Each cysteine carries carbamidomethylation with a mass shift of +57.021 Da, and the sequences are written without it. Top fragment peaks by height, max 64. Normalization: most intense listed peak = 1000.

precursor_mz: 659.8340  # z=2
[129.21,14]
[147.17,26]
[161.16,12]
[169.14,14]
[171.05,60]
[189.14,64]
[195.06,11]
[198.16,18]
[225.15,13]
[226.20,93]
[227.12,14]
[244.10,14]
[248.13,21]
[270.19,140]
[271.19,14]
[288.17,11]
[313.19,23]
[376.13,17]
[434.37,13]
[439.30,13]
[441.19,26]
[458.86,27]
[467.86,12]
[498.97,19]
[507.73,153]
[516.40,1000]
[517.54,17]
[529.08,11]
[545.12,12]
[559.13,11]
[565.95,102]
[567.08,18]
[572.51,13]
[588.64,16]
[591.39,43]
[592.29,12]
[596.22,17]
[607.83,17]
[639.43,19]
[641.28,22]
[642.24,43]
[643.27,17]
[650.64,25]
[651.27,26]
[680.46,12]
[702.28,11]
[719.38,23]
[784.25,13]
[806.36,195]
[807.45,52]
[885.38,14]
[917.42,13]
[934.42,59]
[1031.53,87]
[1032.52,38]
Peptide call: STVPQSQSQQTK
Estimated confidence: 99%
Other possibilities: none
Modifications: none
Chemical formula: C53H91N17O22
Calculated mass: 1317.6525 Da
Precursor error: +0.7 ppm
Bond coverage: 8 of 11
Organism: Mus musculus
Residues the ladder does not order: S1-T2, S8-Q10
Labelled peaks: 147.17 y1; 248.13 y2; 591.39 y5; 719.38 y6; 806.36 y7; 934.42 y8; 1031.53 y9; 516.40 y9++; 565.95 y10++; 189.14 b2; 458.86 y8-H2O++; 171.05 b2-H2O; 270.19 b3-H2O; 507.73 y9-H2O++ or y9-NH3++; 592.29 y5 isotope; 807.45 y7 isotope; 1032.52 y9 isotope

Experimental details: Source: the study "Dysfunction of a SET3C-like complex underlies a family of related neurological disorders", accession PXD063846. The sample derives from Mus musculus. The proteins underwent trypsin digestion. Note that fragmentation was by HCD. The fragment scans are low resolution (about ±0.5 m/z).